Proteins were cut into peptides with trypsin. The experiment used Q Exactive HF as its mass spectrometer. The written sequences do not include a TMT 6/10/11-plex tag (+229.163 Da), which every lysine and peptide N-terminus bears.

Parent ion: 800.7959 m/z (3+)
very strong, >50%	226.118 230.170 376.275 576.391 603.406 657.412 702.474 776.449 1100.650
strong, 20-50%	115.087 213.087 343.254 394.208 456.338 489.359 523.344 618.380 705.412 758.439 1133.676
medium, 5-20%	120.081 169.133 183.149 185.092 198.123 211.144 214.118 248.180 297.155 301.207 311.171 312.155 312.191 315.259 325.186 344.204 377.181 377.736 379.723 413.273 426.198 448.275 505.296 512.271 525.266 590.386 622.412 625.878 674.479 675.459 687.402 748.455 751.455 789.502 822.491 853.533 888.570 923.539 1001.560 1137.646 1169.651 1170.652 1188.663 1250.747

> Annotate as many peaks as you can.
| m/z | ion |
|---|---|
| 120.081 | F immonium |
| 230.170 | cleaved tag |
| 297.155 | int APQ |
| 301.207 | b1+ |
| 312.155 | int PDV |
| 325.186 | int PQV |
| 376.275 | y1+ |
| 426.198 | int PDVN |
| 448.275 | b2+ |
| 489.359 | y2+ |
| 505.296 | b3+ |
| 525.266 | int PDVNV |
| 576.391 | y3+ |
| 590.386 | a4+ |
| 618.380 | b4+ |
| 675.459 | y4+ |
| 687.402 | b5-H2O+ |
| 705.412 | b5+ |
| 748.455 | a6+ |
| 758.439 | b6-H2O+ |
| 776.449 | b6+ |
| 789.502 | y5+ |
| 888.570 | y6+ |
| 1001.560 | b8+ |
| 1169.651 | b10-H2O+ |
| 1170.652 | b10-H2O+ M+1 |

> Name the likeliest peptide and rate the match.
AFGISAPQVSIPDVNVSLK 99%

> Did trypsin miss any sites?
No, none.

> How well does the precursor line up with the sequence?
With a calculated m/z of 800.8016, the error comes to -7.1 ppm.

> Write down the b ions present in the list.
b1, b2, b3, b4, b5, b6 and b8.

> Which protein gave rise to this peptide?
AHNAK nucleoprotein (AHNAK, A0A3Q2HJF2), residues 5175 to 5193.